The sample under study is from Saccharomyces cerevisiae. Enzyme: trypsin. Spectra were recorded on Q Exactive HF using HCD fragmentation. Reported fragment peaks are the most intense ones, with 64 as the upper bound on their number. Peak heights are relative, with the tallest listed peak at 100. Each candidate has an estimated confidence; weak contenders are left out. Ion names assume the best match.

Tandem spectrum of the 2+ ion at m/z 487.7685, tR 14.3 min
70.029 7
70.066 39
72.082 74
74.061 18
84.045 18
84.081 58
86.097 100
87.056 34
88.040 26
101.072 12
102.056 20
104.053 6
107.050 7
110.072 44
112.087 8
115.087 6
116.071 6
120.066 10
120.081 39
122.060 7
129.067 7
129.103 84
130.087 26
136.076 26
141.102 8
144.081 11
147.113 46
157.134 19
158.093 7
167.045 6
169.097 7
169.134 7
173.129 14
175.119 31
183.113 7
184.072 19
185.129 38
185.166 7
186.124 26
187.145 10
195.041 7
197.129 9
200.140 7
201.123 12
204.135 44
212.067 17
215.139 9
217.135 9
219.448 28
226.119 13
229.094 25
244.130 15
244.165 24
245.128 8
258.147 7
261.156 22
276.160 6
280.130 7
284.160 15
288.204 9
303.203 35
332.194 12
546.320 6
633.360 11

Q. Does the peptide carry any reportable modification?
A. Modifications to report: none.

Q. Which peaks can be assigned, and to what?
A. imm T 74.061, imm K-NH3 84.081, imm L/I 86.097, a1 87.056, y1-H2O 129.103, y1-NH3 130.087, y1 147.113, b2-NH3 212.067, b2 229.094, y2-NH3 244.130, y2 261.156, y3 332.194, y5 546.320, y6 633.360

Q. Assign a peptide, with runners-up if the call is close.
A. NNLSTLANK
Confidence: secure

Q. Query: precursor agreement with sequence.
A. Using the theoretical m/z of 487.7669, one obtains an error of +3.3 ppm.

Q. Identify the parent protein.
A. DNA mismatch repair protein MSH6 (MSH6, Q03834), residues 510 to 518.

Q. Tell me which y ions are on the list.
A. y1, y2, y3, y5 and y6.

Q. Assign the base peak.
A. m/z 86.097 is imm L/I: the immonium ion of leucine or isoleucine.